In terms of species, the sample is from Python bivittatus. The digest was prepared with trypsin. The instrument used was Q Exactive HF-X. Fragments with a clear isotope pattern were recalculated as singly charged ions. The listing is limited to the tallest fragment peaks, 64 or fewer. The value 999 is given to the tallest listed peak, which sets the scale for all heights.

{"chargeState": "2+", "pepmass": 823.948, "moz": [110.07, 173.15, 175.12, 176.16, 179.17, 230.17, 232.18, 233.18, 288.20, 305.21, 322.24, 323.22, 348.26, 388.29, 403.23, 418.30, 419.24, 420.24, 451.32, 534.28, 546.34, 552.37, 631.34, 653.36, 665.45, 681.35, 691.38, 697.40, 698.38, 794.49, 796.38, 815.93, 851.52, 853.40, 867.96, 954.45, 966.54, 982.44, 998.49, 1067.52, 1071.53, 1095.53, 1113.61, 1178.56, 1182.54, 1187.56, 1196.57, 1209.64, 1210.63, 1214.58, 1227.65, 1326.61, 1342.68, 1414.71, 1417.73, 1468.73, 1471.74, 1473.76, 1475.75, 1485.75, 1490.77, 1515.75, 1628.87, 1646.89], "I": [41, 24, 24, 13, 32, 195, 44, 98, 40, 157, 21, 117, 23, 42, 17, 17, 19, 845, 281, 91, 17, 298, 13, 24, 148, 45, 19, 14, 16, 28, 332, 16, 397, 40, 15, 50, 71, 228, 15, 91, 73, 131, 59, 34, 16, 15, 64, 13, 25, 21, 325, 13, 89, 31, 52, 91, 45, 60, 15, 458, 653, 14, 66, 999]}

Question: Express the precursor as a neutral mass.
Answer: It comes to 1645.881 Da, via (m/z − 1.00728) × 2.

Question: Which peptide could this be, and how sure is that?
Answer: (tmtpro)-N(deam)NFDGEITK(tmtpro) [almost certain]

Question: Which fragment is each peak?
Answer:
- cleaved tag, 305.21
- b1, 420.24
- y1, 451.32
- b2, 534.28
- y2, 552.37
- a3, 653.36
- y3, 665.45
- b3, 681.35
- y4, 794.49
- b4, 796.38
- y5, 851.52
- b5, 853.40
- a6, 954.45
- y6, 966.54
- b6, 982.44
- b7, 1095.53
- y7, 1113.61
- b8-H2O, 1178.56
- b8, 1196.57
- y8-H2O, 1209.64
- y8-NH3, 1210.63
- y8, 1227.65
- precursor, 1646.89

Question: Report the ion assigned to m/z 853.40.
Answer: The annotation at m/z 853.40 is b5, which stands for the first 5 residues (NNFDG), charge 1+.

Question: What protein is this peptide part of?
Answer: Protein disulfide-isomerase (P4HB, A0A9F2R4S6), residues 219 to 227.

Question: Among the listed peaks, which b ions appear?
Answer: b1, b2, b3, b4, b5, b6, b7 and b8.

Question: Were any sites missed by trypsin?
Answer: No missed cleavages.